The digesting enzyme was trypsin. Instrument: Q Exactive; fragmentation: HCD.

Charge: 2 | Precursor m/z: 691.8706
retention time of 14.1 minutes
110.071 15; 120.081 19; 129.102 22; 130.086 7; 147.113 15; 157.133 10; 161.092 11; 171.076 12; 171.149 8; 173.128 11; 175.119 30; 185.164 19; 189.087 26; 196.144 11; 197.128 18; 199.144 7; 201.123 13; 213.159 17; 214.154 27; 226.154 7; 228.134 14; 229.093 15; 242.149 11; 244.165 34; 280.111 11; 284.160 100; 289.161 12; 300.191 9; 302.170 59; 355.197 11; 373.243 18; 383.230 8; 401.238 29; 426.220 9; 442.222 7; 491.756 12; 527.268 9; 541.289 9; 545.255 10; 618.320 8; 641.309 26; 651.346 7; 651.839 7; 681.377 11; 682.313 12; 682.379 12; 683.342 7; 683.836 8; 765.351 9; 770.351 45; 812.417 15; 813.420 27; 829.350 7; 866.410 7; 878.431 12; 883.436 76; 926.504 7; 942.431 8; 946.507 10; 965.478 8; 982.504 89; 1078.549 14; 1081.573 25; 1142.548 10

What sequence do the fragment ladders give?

Neutral precursor mass: 1381.727 Da, from m/z 691.8706 at charge 2+.

The y ladder begins at 19.018 (water plus a proton) and is read from the C-terminus:
y1 175.119: +156.101 = R
y2 289.161: +114.042 = N
y3 426.220: +137.059 = H
y4 527.268: +101.048 = T
y5 641.309: +114.041 = N
y6 770.351: +129.042 = E
y7 883.436: +113.085 = L/I
y8 982.504: +99.068 = V
y9 1081.573: +99.069 = V
Spacing between the final y ion and MH+: 301.16 = an open gap

b series, read from the N-terminus, starting from a proton (1.007):
b2 189.087: +188.080 = a gap that fits G + M, or S + T (order open)
b3 302.170: +113.083 = L/I
b4 401.238: +99.068 = V

Together the steps give [gap 188.080]LVVLENTHNR, with each open stretch written as its mass. L = Leu or Ile.

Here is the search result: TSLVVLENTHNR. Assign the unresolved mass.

188.080: TS, 188.080 by calculation
Peptide mass: 1381.731 Da (calculated).

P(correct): 0.99
Fragment ions: 110.071 imm. H, 161.092 a2, 171.076 b2-H2O, 171.149 internal VV-CO, 173.128 internal SL-CO, 175.119 y1, 185.164 internal LV-CO, 189.087 b2, 199.144 internal VV, 201.123 internal SL, 213.159 internal LV, 284.160 b3-H2O, 289.161 y2, 300.191 internal SLV, 302.170 b3, 373.243 a4, 383.230 b4-H2O, 401.238 b4, 426.220 y3, 442.222 y7²⁺, 491.756 y8²⁺, 527.268 y4, 541.289 y9²⁺, 641.309 y5, 770.351 y6, 866.410 y7-NH3, 883.436 y7, 965.478 y8-NH3, 982.504 y8, 1081.573 y9